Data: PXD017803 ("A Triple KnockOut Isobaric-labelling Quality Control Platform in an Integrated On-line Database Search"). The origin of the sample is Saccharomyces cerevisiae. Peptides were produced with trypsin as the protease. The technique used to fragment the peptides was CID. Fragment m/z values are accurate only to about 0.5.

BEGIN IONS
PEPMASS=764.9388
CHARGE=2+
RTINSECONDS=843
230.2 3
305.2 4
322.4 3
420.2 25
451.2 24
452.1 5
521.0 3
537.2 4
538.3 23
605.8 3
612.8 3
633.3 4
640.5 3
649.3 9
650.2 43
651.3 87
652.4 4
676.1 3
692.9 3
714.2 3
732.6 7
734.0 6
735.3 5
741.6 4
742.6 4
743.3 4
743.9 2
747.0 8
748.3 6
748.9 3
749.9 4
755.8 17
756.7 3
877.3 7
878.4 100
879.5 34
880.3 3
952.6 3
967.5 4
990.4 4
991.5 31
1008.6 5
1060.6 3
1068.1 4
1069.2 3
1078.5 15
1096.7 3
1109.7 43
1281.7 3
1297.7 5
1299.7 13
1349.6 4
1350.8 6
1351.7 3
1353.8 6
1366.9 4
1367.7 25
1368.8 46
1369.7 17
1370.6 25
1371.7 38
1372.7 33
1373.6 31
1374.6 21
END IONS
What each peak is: y1 (451.2) | y2 (538.3) | y3 (651.3) | y5 (879.5) | y6 (1008.6) | y7 (1109.7) | b1 (420.2) | b3 (650.2) | b5 (878.4) | b6 (991.5) | b7 (1078.5) | y4-H2O (748.3) | y6-H2O (990.4) | b7-H2O (1060.6) | p-H2O^2+ (755.8) | y1 isotope (452.1) | y3 isotope (652.4) | y5 isotope (880.3)
Sequence: [iTRAQ8plex]-DTEIDLSK[iTRAQ8plex] - high
Modified residues: an iTRAQ 8-plex tag on the N-terminus and an iTRAQ 8-plex tag on K8
Precursor mass error: +1.6 ppm
Backbone bonds with an ion: 6 of 7
From protein: Very-long-chain enoyl-CoA reductase (TSC13, Q99190)
Organism: Saccharomyces cerevisiae
Neutral mass: 1527.863 Da